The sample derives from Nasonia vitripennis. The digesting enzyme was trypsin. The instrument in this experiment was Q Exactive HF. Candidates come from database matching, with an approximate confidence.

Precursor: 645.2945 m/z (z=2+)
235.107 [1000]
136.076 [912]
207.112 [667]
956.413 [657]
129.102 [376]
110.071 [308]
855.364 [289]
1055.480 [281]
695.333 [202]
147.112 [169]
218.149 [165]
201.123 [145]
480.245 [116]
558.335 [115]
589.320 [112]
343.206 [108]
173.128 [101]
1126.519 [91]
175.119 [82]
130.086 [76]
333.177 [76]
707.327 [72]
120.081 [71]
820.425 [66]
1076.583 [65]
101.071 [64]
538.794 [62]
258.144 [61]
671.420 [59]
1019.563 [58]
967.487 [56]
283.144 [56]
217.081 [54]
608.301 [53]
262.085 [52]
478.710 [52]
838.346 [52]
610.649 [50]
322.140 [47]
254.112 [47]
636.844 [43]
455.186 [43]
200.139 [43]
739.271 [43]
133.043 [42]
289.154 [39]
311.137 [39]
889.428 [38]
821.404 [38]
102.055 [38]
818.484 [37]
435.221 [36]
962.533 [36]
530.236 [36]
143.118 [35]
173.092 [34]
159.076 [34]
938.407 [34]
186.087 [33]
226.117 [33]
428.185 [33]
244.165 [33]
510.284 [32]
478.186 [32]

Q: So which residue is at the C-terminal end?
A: Residue: lysine (K).

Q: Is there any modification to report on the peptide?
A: Yes - carbamidomethylation on C5.

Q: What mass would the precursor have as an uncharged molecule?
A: 1288.574 Da, the result of (m/z minus 1.00728) times 2.

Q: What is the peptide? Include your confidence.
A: YAVTC[+57.0215]SQFDAK (prob. 99%)

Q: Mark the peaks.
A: y1+ (147.112) | y2+ (218.149) | y3+ (333.177) | y4+ (480.245) | y5+ (608.301) | y6+ (695.333) | y7+ (855.364) | y7++ (428.185) | y8+ (956.413) | y8++ (478.710) | y9+ (1055.480) | y10+ (1126.519) | b2+ (235.107) | b4+ (435.221) | y1-H2O+ (129.102) | y1-NH3+ (130.086) | y2-H2O+ (200.139) | y2-NH3+ (201.123) | y7-NH3+ (838.346) | y8-H2O+ (938.407) | a2+ (207.112) | internal TC[+57.0215] (262.085) | imm. Q (101.071) | imm. F (120.081) | imm. C(cam) (133.043) | imm. Y (136.076)

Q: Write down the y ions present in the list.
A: y1, y2, y3, y4, y5, y6, y7, y8, y9 and y10.

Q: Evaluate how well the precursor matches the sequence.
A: -1.0 ppm, based on a calculated m/z of 645.2952.

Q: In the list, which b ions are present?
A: b2 and b4.